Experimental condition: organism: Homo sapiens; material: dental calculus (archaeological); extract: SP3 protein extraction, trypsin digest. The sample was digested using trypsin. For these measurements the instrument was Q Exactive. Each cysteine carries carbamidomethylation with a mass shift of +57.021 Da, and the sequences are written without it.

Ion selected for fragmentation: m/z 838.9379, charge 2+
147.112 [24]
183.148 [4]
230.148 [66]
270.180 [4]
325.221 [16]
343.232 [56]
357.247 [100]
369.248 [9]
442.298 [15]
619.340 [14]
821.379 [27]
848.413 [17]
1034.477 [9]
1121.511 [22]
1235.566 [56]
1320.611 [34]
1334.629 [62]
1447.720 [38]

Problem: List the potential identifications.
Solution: TKIVNSWNDFDPLK
Match probability: 99%

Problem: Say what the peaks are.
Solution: 357.247 y_3; 230.148 b_2; 1334.629 y_11; 1235.566 y_10; 343.232 b_3; 1447.720 y_12; 1320.611 b_11; 147.112 y_1; 1121.511 y_9; 848.413 y_7; 325.221 b_3-H2O; 442.298 b_4; 619.340 y_5; 1034.477 y_8

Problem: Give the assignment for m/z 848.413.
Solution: m/z 848.413, ion y_7, the last 7 residues (NDFDPLK), charge 1+.